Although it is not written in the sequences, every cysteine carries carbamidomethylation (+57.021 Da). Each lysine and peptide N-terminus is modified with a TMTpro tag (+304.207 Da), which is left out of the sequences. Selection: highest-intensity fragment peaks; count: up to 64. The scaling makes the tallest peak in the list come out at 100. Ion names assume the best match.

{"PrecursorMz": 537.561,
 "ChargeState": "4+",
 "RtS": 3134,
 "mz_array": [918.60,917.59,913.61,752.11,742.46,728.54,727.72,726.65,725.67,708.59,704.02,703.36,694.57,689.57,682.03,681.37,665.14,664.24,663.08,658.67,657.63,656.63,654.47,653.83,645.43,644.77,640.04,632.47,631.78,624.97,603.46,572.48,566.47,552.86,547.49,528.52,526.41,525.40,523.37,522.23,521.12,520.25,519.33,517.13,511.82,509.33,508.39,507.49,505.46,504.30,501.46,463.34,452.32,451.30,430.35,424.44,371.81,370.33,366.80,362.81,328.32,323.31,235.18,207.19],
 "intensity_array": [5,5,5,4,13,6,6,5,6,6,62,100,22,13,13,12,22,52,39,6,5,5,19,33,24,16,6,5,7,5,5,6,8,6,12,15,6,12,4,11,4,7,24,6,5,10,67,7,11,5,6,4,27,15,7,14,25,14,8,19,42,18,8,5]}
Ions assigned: y1 451.30; y2 508.39; y3 645.43; y3^2 323.31; y4 742.46; y4^2 371.81; y7^2 522.23; y10^2 708.59; b7^2 552.86; b8^2 603.46; b9^2 653.83; b10^2 703.36; b11^2 752.11; b12^3 547.49; b13^3 566.47; b10-H2O^2 694.57; y2 isotope 509.33
Leading candidate: SPSRPFQTTVPHGK, probability 99%
Modifications: only the fixed ones | Calculated mass: 2146.2144 Da | Matched intensity: 39% | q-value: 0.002 | Protein match: Syntaxin binding protein 5L (Stxbp5l, D3ZU84) | Protein's organism: Rattus norvegicus

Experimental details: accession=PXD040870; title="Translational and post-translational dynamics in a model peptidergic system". Species sampled: Rattus norvegicus. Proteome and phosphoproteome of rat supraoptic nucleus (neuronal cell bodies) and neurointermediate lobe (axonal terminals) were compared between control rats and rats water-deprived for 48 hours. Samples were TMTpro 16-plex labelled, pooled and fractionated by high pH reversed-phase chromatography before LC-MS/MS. Digestion of the proteins employed trypsin. Peptides were fragmented with CID and the spectra were recorded on Orbitrap Fusion Lumos. MS2 resolution: low (0.5 m/z tolerance).